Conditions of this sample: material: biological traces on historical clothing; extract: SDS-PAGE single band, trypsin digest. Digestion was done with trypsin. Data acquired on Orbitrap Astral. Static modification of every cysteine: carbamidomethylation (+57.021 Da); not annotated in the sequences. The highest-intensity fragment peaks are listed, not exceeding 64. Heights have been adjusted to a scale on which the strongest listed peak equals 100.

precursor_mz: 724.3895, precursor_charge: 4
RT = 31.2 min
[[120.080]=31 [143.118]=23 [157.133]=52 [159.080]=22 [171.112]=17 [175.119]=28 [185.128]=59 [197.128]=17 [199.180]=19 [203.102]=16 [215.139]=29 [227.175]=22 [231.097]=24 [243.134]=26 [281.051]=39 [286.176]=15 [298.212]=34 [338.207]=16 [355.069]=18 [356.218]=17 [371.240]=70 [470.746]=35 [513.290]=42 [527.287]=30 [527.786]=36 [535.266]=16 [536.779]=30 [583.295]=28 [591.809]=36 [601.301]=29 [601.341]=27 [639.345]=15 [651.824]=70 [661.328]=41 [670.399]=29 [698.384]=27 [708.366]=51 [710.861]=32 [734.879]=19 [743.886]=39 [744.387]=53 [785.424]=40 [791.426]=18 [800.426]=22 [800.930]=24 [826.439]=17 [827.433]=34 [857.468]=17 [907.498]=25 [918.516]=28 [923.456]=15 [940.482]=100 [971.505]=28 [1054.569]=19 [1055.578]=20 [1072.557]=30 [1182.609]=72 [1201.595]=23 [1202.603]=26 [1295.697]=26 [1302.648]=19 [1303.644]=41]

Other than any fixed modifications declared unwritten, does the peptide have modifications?
Modifications to report: none.

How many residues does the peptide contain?
Its length is 25 residues.

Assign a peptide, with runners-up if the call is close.
IADRIEQNLELLAITETWDNGKPVR (confidence 99%)

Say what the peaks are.
157.133: a2
175.119: y1
185.128: b2
197.128: internal PV
199.180: internal LL-CO
203.102: internal TE-CO
215.139: internal IT
227.175: internal LL
231.097: internal TE
243.134: internal IE
286.176: internal AIT
298.212: internal LLA
338.207: internal LEL-H2O
356.218: internal LEL
371.240: y3
470.746: b8++
527.287: b9++
527.786: b9++ iso1
536.779: y9++
583.295: b10-NH3++
591.809: b10++
601.301: y10++
639.345: b11-H2O++
651.824: y11++
670.399: y6
698.384: b6
708.366: y12++
734.879: y13-H2O++
743.886: y13++
744.387: y13++ iso1
785.424: y7
791.426: y14-H2O++
800.426: y14++
800.930: y14++ iso1
826.439: b7
923.456: b8-NH3
940.482: b8
971.505: y8
1072.557: y9
1182.609: b10
1201.595: y10
1202.603: y10 iso1
1295.697: b11
1302.648: y11

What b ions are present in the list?
b2, b6, b7, b8, b9, b10 and b11.

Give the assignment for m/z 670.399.
Peak m/z 670.399 -> y6: the last 6 residues (NGKPVR), charge 1+.

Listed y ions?
y1, y3, y6, y7, y8, y9, y10, y11, y12, y13 and y14.

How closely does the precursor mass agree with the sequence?
Against the calculated m/z of 724.3897, the error is -0.3 ppm.